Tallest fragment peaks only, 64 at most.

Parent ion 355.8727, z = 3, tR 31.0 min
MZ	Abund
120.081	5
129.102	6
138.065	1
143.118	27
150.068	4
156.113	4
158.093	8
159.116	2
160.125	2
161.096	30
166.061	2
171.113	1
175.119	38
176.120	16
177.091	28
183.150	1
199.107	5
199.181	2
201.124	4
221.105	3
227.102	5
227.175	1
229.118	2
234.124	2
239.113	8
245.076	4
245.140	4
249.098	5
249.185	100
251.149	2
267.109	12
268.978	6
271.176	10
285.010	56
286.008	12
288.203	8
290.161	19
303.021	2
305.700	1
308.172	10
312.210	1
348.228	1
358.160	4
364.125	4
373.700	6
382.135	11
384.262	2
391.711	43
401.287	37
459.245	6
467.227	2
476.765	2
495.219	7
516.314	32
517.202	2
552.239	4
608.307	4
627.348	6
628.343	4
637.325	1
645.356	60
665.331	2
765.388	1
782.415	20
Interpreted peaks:
  175.119 y1 +R
  288.203 y2 +L
  401.287 y3 +I
  516.314 y4 +D
  645.356 y5 +E
  782.415 y6 +H
  391.711 y6^2
  476.765 y8^2 +GI
  171.113 b2 +IG
  665.331 b6
  158.093 y1-NH3
  271.176 y2-NH3
  384.262 y3-NH3
  627.348 y5-H2O
  765.388 y6-NH3
  143.118 a2
  199.181 int(IL-CO)
  201.124 int(DI-CO)
  227.175 int(IL)
  229.118 int(DI)
  239.113 int(HE-CO)
  245.076 int(ED)
  249.098 int(HE-H2O)
  251.149 int(IH)
  267.109 int(HE)
  308.172 int(GIH)
  358.160 int(EDI)
  364.125 int(HED-H2O)
  382.135 int(HED)
  495.219 int(IHED)
Candidate: IGIHEDILR (confident, 99%)
PTMs: none
Molecular formula: C47H80N14O14
Error: -1.5 ppm
Matched intensity: 52%
Bonds covered: 8 of 8
Residues whose order the peaks leave open: none

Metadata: Experimental condition: organism: Alternaria alternata; material: resting conidia. The enzyme used for digestion was trypsin. Data acquired on Q Exactive.